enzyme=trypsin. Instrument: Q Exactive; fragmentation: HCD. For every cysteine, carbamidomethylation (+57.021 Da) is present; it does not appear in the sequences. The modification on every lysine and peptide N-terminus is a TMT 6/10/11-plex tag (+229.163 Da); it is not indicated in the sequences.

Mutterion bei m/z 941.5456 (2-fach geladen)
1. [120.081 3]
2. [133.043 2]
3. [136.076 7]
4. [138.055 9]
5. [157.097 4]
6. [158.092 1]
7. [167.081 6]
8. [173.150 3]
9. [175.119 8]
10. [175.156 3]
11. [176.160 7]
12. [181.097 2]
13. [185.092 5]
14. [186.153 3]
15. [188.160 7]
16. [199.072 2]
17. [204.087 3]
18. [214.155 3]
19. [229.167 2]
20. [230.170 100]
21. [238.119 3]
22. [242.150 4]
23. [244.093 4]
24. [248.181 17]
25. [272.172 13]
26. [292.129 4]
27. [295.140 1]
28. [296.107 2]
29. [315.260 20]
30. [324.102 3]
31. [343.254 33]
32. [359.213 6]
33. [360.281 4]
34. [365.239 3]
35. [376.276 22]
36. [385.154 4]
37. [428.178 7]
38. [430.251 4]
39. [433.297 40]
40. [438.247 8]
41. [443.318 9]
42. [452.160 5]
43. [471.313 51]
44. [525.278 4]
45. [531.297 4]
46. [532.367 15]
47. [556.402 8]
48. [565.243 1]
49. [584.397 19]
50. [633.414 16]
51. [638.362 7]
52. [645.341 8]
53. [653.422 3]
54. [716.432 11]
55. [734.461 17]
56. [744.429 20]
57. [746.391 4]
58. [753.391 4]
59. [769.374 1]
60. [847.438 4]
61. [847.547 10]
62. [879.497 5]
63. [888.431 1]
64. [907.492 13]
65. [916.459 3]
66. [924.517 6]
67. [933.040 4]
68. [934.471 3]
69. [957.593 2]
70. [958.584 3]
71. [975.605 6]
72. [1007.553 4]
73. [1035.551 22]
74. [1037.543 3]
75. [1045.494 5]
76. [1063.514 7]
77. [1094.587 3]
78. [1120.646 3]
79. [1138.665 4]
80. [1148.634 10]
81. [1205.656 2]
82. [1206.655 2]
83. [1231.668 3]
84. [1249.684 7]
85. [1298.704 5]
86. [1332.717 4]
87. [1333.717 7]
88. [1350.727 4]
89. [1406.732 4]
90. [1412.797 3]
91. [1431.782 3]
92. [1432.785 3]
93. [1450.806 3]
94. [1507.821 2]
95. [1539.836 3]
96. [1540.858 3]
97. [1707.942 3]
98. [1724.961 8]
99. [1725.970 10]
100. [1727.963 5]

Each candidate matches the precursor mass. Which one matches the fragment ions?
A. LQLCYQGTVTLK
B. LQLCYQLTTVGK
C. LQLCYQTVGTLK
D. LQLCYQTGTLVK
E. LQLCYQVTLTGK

The answer is B.

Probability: 0.99
Annotated peaks: [(376.276, "y1"), (433.297, "y2"), (532.367, "y3"), (633.414, "y4"), (734.461, "y5"), (847.547, "y6"), (975.605, "y7"), (1138.665, "y8"), (1298.704, "y9"), (1539.836, "y11"), (343.254, "b1"), (471.313, "b2"), (584.397, "b3"), (744.429, "b4"), (907.492, "b5"), (1035.551, "b6"), (1148.634, "b7"), (1249.684, "b8"), (1350.727, "b9"), (957.593, "y7-H2O"), (958.584, "y7-NH3"), (1231.668, "b8-H2O"), (1332.717, "b9-H2O"), (1431.782, "b10-H2O"), (1432.785, "b10-NH3"), (315.260, "a1"), (443.318, "a2"), (556.402, "a3"), (716.432, "a4"), (879.497, "a5"), (1007.553, "a6"), (1120.646, "a7"), (933.040, "p-NH3++"), (157.097, "internal-VG"), (214.155, "internal-QL-CO"), (242.150, "internal-QL"), (292.129, "internal-YQ"), (296.107, "internal-CY-CO"), (324.102, "internal-CY"), (452.160, "internal-CYQ"), (565.243, "internal-QLCY"), (133.043, "immonium C(cam)"), (136.076, "immonium Y"), (230.170, "tag ion"), (1333.717, "b9-H2O iso1")]